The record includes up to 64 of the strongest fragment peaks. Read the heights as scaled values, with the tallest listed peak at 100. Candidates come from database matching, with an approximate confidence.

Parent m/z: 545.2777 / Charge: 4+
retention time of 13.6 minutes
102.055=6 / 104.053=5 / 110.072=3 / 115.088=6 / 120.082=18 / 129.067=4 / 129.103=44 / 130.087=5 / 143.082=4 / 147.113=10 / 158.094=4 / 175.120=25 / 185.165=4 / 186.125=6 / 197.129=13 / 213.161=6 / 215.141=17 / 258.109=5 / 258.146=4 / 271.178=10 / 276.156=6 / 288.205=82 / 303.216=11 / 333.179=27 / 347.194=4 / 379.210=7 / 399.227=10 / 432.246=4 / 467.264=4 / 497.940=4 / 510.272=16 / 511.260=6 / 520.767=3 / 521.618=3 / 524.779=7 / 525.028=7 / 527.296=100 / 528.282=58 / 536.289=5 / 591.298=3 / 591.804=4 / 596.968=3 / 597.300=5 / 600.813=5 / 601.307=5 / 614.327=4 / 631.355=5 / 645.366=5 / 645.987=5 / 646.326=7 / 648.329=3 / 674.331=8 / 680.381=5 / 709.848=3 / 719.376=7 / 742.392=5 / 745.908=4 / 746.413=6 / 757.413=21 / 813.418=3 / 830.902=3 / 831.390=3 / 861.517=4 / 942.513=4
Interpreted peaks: y1 = 147.113, y2 = 276.156, y3 = 347.194, y7 = 757.413, y7^2+ = 379.210, y10^2+ = 536.289, y11^2+ = 600.813, y12^2+ = 674.331, y13^2+ = 709.848, y15^2+ = 830.902, y16^3+ = 596.968, y17^3+ = 645.987, y1-18 = 129.103, y1-17 = 130.087, y2-18 = 258.146, y11-18^2+ = 591.804, b5-18 = 614.327, b6-18 = 742.392, a1 = 102.055, a2 = 215.141, imm(M) = 104.053, imm(F) = 120.082, y16^3+ iso1 = 597.300, y17^3+ iso1 = 646.326
Best candidate: EIFKNQAM[Oxidation]EEGKPEAIAEK
Confidence: 99%
Mass error: +6.5 ppm
Share of listed intensity explained: 29%
Cleavages seen: 11 of 18
Protein: Elongation factor Ts (tsf, A0A4V0YQI2)

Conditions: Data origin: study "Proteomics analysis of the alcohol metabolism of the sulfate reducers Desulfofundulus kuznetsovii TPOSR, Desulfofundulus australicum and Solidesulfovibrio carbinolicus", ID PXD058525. Sample conditions: material: cells; genotype: wild type; treatment: electron donor: ethanol; dose: 20 mM; medium: sulfate basal medium with cobalt and vitamin B12; time: mid-exponential phase. The proteins underwent trypsin digestion. Acquisition: HCD on Orbitrap Exploris 480.